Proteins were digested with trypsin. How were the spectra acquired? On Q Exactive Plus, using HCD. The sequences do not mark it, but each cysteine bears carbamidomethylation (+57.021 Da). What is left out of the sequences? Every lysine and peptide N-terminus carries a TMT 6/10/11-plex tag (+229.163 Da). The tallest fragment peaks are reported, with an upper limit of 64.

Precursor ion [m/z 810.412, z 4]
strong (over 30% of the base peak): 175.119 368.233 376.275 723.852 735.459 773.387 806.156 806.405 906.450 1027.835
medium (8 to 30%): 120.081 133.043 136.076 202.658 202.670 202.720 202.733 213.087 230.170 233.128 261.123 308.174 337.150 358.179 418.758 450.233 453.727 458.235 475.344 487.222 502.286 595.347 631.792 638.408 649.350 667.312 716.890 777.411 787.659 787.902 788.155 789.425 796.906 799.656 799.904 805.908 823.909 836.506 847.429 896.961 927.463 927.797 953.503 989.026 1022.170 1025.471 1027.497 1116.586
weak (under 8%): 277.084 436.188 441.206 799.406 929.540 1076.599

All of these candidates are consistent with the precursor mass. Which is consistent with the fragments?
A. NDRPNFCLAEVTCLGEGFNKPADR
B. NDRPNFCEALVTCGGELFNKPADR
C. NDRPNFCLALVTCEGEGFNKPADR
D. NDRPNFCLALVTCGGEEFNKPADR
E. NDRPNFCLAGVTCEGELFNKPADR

(B)

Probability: 99%
Fragment matches:
immonium F	120.081
immonium C(cam)	133.043
y1+	175.119
intact tag	230.170
b3++	308.174
y4-NH3+	441.206
y4+	458.235
y8++	595.347
b8++	631.792
b9++	667.312
y11++	716.890
b10++	723.852
b11++	773.387
y12-H2O++	787.902
y12++	796.906
precursor-H2O++++	805.908
precursor-NH3++++	806.156
precursor-NH3++++ M+1	806.405
b12++	823.909
y13++	847.429
y14++	896.961
y22+++	927.463
b20+++	927.797
y6+	929.540
y15++	953.503
y16++	989.026
b23+++	1022.170
b16++	1025.471
y7+	1076.599